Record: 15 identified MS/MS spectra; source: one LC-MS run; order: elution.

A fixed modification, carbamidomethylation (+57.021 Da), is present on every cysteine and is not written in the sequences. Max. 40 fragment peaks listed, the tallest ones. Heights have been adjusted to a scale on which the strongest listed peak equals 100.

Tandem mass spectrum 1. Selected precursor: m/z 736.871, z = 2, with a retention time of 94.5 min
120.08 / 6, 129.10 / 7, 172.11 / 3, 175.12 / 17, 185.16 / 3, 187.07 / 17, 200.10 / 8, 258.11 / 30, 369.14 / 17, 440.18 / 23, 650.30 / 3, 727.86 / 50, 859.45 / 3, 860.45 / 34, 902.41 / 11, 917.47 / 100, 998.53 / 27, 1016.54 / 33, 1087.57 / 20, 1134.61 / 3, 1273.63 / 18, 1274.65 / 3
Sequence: QAGEAVGPLSVSSDR
Confidence: 0.99
Chemical formula: C60H101N19O24
Source protein: Uncharacterized protein (PP_3795, Q88GC9)
Residues: 32-46
Neutral mass: 1471.727 Da
Peak annotations: a(2) = 172.11; y(1) = 175.12; internal-GE = 187.07; b(2) = 200.10; internal-AGE = 258.11; b(4)-NH3 = 369.14; b(5)-NH3 = 440.18; y(6) = 650.30; parent-H2O++ = 727.86; y(8) = 860.45; y(9) = 917.47; y(10)-H2O = 998.53; y(10) = 1016.54; y(11) = 1087.57; y(13) = 1273.63

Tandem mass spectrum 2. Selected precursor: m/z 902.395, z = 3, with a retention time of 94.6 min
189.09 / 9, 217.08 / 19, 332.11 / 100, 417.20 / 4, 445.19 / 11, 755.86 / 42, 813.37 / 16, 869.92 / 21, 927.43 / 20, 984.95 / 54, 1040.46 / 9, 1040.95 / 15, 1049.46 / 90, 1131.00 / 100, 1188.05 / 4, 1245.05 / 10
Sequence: SEDLYEDDLDTQGSSGPRHPMAER
Confidence: 0.90
Chemical formula: C110H169N33O45S
Source protein: Ribonuclease T (rnt, A5VZH7)
Residues: 2-25
Neutral mass: 2704.163 Da
Peak annotations: a(2) = 189.09; b(2) = 217.08; b(3) = 332.11; a(4) = 417.20; b(4) = 445.19; y(14)++ = 755.86; y(15)++ = 813.37; y(16)++ = 869.92; y(17)++ = 927.43; y(18)++ = 984.95; y(19)-H2O++ = 1040.46; y(19)-NH3++ = 1040.95; y(19)++ = 1049.46; y(20)++ = 1131.00; y(22)++ = 1245.05

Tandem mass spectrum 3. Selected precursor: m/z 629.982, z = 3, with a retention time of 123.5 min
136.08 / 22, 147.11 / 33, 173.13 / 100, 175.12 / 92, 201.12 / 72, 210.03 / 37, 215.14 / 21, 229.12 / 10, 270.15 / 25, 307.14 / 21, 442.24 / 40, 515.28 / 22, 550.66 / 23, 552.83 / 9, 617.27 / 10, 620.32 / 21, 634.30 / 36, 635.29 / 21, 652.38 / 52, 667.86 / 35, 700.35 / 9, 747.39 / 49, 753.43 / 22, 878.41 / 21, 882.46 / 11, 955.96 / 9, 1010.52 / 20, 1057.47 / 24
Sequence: GREVPITEQMIQQACK
Confidence: 0.99
Chemical formula: C78H134N24O26S2
Source protein: Multifunctional fatty acid oxidation complex subunit alpha (PP_2118, Q88L19)
Residues: 37-52
Neutral mass: 1886.924 Da
Peak annotations: y(1) = 147.11; b(5)++ = 270.15; y(2) = 307.14; b(4) = 442.24; y(5)-NH3 = 617.27; y(5) = 634.30; b(6) = 652.38; y(6) = 747.39; b(7) = 753.43; y(7) = 878.41; b(8) = 882.46; b(9) = 1010.52

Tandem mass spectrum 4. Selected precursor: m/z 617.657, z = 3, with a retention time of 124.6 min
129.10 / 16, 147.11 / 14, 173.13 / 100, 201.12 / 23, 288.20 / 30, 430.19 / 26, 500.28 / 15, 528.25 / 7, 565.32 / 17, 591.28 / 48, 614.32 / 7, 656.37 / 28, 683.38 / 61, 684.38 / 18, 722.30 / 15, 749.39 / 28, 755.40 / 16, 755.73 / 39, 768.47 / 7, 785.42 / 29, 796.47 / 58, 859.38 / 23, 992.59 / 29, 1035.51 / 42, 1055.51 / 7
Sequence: LRVEQGLPVHMPDTMK
Confidence: 0.90
Chemical formula: C80H135N23O23S2
Source protein: Protease HtpX (htpX, Q88LQ8)
Residues: 247-262
Neutral mass: 1849.949 Da
Peak annotations: y(1)-H2O = 129.10; y(1) = 147.11; y(7)++ = 430.19; y(9)++ = 528.25; b(10)++ = 565.32; y(5) = 591.28; b(6) = 683.38; a(7) = 768.47; b(7) = 796.47; y(7) = 859.38; b(9) = 992.59; y(9) = 1055.51

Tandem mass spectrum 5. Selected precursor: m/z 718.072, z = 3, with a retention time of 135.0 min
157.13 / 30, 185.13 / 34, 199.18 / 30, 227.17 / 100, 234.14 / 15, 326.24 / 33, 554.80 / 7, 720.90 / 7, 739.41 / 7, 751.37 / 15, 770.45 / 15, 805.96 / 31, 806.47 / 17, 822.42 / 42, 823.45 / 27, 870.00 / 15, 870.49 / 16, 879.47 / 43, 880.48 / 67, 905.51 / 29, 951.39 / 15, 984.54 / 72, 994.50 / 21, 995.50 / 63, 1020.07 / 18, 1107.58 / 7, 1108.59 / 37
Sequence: IASAAQAVGRDPASVQLLAVSK
Confidence: 0.90
Chemical formula: C93H162N28O30
Source protein: Pyridoxal phosphate homeostasis protein (PP_5094, Q88CT6)
Residues: 15-36
Neutral mass: 2151.194 Da
Peak annotations: a(2) = 157.13; b(2) = 185.13; y(2) = 234.14; y(14)++ = 720.90; y(15)++ = 770.45; y(16)++ = 805.96; y(17)++ = 870.00; y(18)++ = 905.51; y(20)++ = 984.54; y(21)++ = 1020.07

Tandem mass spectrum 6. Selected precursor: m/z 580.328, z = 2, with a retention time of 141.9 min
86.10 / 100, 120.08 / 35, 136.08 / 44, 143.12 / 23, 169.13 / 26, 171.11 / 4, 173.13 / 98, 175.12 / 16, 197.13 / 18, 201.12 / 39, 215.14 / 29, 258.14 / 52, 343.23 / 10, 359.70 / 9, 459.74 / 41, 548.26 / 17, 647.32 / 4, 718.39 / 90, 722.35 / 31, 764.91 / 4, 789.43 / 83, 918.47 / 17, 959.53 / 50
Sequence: SLGIAPTMLTR
Confidence: 0.99
Chemical formula: C50H90N14O15S
Source protein: HTH hxlR-type domain-containing protein (PP_2987, Q88IL2)
Residues: 45-55
Neutral mass: 1158.641 Da
Peak annotations: imm L/I = 86.10; internal-LG-CO = 143.12; internal-LG = 171.11; a(2) = 173.13; y(1) = 175.12; internal-LT-H2O = 197.13; b(2) = 201.12; internal-LT = 215.14; b(3) = 258.14; y(6)++ = 359.70; y(6) = 718.39; y(7) = 789.43; y(9) = 959.53

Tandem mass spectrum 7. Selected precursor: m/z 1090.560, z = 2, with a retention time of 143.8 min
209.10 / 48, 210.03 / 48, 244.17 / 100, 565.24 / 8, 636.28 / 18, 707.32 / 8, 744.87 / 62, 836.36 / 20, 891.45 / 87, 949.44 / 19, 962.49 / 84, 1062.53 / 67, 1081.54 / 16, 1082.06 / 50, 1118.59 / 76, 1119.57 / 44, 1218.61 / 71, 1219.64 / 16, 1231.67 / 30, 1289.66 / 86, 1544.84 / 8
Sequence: HAGNNAAAELLGVAPTAYSQPK
Confidence: 0.99
Chemical formula: C95H150N28O31
Source protein: Pyridine nucleotide-disulphide oxidoreductase family protein (PP_2867, Q88IY2)
Residues: 315-336
Neutral mass: 2179.105 Da
Peak annotations: b(2) = 209.10; y(2) = 244.17; b(6) = 565.24; b(7) = 636.28; b(8) = 707.32; b(9) = 836.36; y(8) = 891.45; b(10) = 949.44; y(9) = 962.49; b(11) = 1062.53; parent-H2O++ = 1081.54; parent-NH3++ = 1082.06; y(11) = 1118.59; b(12) = 1119.57; b(13) = 1218.61; y(12) = 1231.67; b(14) = 1289.66; y(15) = 1544.84

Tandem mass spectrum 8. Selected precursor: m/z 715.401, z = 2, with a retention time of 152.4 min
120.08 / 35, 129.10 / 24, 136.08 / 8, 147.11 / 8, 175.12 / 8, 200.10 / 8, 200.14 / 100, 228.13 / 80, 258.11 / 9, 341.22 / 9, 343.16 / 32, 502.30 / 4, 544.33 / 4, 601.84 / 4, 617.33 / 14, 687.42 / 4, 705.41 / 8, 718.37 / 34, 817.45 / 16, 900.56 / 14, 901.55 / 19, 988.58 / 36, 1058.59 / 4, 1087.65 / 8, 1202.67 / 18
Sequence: NLDVSTLKELAAR
Confidence: 0.99
Chemical formula: C61H108N18O21
Source protein: Oligoribonuclease (orn, Q88DC5)
Residues: 130-142
Neutral mass: 1428.787 Da
Peak annotations: y(1) = 175.12; a(2) = 200.14; b(2) = 228.13; b(3) = 343.16; y(10)++ = 544.33; y(11)++ = 601.84; y(6) = 687.42; y(8) = 901.55; y(9) = 988.58; y(10) = 1087.65; y(11) = 1202.67

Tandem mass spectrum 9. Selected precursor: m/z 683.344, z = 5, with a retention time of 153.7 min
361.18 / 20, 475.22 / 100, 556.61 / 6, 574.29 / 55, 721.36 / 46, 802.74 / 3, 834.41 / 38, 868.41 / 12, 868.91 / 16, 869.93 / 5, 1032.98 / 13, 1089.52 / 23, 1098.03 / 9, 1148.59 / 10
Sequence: KVLESAVANAEHNEGADVDDLKVSTVFVNEGR
Confidence: 0.90
Chemical formula: C145H234N42O53
Source protein: Large ribosomal subunit protein uL22 (rplV, Q88QN0)
Residues: 49-80
Neutral mass: 3411.684 Da
Peak annotations: y(3) = 361.18; y(4) = 475.22; y(5) = 574.29; y(6) = 721.36; y(23)+++ = 834.41; b(17)++ = 868.41; b(17)++ 13C = 868.91; b(20)++ = 1032.98; b(21)++ = 1089.52

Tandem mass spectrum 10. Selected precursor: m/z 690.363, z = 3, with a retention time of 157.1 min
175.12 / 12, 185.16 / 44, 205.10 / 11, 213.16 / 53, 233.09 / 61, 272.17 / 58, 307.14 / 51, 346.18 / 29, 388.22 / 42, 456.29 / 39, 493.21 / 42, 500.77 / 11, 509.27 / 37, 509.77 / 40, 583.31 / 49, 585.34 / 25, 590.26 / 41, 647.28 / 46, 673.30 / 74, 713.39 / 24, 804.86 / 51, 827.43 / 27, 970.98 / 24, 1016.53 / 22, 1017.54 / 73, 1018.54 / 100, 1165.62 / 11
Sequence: KDSDRWLVELNQEAIPR
Confidence: 0.99
Chemical formula: C90H145N27O29
Source protein: RNA polymerase sigma-54 factor (rpoN, P0A171)
Residues: 300-316
Neutral mass: 2068.067 Da
Peak annotations: y(1) = 175.12; y(2) = 272.17; y(4) = 456.29; b(8)++ = 500.77; y(5) = 585.34; y(6) = 713.39; y(7) = 827.43; y(16)++ = 970.98

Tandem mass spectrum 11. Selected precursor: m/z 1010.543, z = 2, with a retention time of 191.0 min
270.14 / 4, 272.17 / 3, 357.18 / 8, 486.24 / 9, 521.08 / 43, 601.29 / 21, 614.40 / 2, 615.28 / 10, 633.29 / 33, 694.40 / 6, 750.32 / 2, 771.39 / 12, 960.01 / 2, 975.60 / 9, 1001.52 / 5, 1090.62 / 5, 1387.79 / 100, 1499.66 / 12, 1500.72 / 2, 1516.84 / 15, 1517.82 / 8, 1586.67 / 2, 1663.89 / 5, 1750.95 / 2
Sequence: TPASFEPSIDYVVTKLPR
Confidence: 0.99
Chemical formula: C93H146N22O28
Source protein: Carbamoyl phosphate synthase large chain (carB, Q88DU6)
Residues: 344-361
Neutral mass: 2019.071 Da
Peak annotations: b(3) = 270.14; y(2) = 272.17; b(4) = 357.18; b(5)-H2O = 486.24; y(5) = 614.40; b(6)-H2O = 615.28; b(6) = 633.29; y(12)++ = 694.40; y(17)++ = 960.01; y(8) = 975.60; y(9) = 1090.62; y(12) = 1387.79; y(13) = 1516.84; y(14) = 1663.89

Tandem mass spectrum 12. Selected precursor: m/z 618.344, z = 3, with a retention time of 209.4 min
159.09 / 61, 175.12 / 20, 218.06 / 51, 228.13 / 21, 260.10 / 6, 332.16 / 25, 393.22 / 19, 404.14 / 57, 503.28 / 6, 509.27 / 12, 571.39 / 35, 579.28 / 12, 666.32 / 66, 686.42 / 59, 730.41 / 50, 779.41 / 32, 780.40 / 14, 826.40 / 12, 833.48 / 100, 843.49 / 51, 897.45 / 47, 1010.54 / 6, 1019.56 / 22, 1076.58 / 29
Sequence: VPTPNVSMAILNLNLEK
Confidence: 0.90
Chemical formula: C82H141N21O25S
Source protein: Glyceraldehyde-3-phosphate dehydrogenase (gapB, Q88KZ0)
Residues: 380-396
Neutral mass: 1852.010 Da
Peak annotations: y(4) = 503.28; b(5) = 509.27; y(6) = 730.41; b(8) = 826.40; y(7) = 843.49; b(9) = 897.45; b(10) = 1010.54
Another precursor seems to contribute: CGWFDAVILR, 2+, precursor 618.81. Ions: y(1) = 175.12; b(2) = 218.06; b(3) = 404.14; y(5) = 571.39; y(6) = 686.42; y(7) = 833.48; y(8) = 1019.56; y(9) = 1076.58

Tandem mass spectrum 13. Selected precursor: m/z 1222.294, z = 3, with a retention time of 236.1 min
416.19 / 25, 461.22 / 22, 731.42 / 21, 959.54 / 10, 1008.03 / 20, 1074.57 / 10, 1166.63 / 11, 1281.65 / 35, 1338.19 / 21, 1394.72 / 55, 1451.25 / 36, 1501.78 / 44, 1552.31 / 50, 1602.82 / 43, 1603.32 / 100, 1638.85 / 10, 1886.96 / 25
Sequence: AGFNATTTLNLNDFGIKGPGATSQTLDLDISVEGVK
Confidence: 0.90
Chemical formula: C160H258N42O56
Source protein: UPF0312 protein PP_4981 (PP_4981, Q88D47)
Residues: 155-190
Neutral mass: 3663.860 Da
Peak annotations: b(5) = 461.22; y(7) = 731.42; y(9) = 959.54; y(20)++ = 1008.03; y(10) = 1074.57; y(23)++ = 1166.63; y(27)++ = 1394.72; y(28)++ = 1451.25; y(29)++ = 1501.78; y(30)++ = 1552.31; y(31)++ = 1602.82; y(31)++ 13C = 1603.32; y(19) = 1886.96

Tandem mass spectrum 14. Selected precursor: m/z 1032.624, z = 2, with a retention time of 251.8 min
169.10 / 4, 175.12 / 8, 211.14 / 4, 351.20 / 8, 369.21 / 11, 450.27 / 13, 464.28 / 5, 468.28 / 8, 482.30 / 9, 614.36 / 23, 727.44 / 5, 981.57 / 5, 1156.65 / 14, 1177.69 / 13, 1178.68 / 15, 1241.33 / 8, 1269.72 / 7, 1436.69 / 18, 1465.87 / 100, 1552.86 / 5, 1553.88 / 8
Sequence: VSVLSLPVLSQTILPASLAR
Confidence: 0.90
Chemical formula: C94H166N24O27
Source protein: Transcriptional regulator, LysR family (PP_3779, Q88GE5)
Residues: 95-114
Neutral mass: 2063.233 Da
Peak annotations: b(2)-H2O = 169.10; y(1) = 175.12; internal-LP = 211.14; internal-LPAS = 369.21; b(5)-H2O = 468.28; y(6) = 614.36; y(7) = 727.44; y(11) = 1156.65; y(14) = 1465.87

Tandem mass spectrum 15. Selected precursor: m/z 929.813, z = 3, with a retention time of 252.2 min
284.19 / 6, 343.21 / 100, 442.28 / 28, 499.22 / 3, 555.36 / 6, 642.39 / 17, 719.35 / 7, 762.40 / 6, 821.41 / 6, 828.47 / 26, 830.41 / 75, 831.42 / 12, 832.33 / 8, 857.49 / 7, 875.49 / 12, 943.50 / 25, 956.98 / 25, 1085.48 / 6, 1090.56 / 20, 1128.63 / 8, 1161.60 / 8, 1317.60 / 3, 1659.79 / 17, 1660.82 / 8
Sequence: GILLDTYVPGVPGGTGEAFDWSLVPAR
Confidence: 0.90
Chemical formula: C129H195N31O38
Source protein: N-(5'-phosphoribosyl)anthranilate isomerase (trpF, Q88LE0)
Residues: 124-150
Neutral mass: 2786.417 Da
Peak annotations: b(3) = 284.19; y(3) = 343.21; y(4) = 442.28; internal-PGGTGE = 499.22; y(5) = 555.36; y(6) = 642.39; y(16)-H2O++ = 821.41; y(7) = 828.47; y(16)++ = 830.41; b(8)-H2O = 857.49; b(8) = 875.49; y(8) = 943.50; y(19)++ = 956.98; y(9) = 1090.56; b(11) = 1128.63; y(10) = 1161.60; y(16) = 1659.79

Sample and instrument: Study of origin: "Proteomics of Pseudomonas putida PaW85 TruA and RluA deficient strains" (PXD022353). Organism: Pseudomonas putida KT2440. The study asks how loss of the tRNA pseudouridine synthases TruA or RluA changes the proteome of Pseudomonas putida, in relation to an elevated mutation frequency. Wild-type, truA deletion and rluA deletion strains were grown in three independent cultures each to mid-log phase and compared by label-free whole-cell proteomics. Sample conditions: strain: PaW85 (KT2440 isogenic); material: whole cells; genotype: wild type; medium: M9 glucose + casamino acids; time: mid-log phase. Proteins were digested with trypsin. Spectra from LTQ Orbitrap XL.